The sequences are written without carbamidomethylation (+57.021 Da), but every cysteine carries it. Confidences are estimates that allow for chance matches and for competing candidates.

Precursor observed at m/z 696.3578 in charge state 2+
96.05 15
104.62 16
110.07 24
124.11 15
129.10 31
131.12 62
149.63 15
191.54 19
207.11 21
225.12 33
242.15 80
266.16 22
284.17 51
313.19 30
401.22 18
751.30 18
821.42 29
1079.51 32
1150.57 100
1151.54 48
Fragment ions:
H immonium 110.07
y1-18 129.10
b2-17 225.12
b2 242.15
y2-18 266.16
y2 284.17
b3 313.19
y7 821.42
y10 1079.51
y11 1150.57
Match: LQAGNSYGFAVHK
Confidence in the match: 0.90
Theoretical neutral mass: 1390.6993 Da
Precursor error: +1.2 ppm
Matched intensity: 64%
Source protein: ABC transporter, substrate-binding protein, family 3 (HMP0721_1730, E6MI25)
Protein positions: 213-225
Organism: Pseudoramibacter alactolyticus

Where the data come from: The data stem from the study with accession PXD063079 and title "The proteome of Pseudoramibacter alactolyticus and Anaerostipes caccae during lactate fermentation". The study's record names Anaerostipes caccae and Pseudoramibacter alactolyticus. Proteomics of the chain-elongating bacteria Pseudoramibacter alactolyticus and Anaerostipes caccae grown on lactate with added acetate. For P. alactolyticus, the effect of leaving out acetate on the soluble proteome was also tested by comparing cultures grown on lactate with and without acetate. The sample: material: cells; time: mid-exponential phase. For digestion, trypsin was used. MS2 spectra: HCD, acquired on Q Exactive.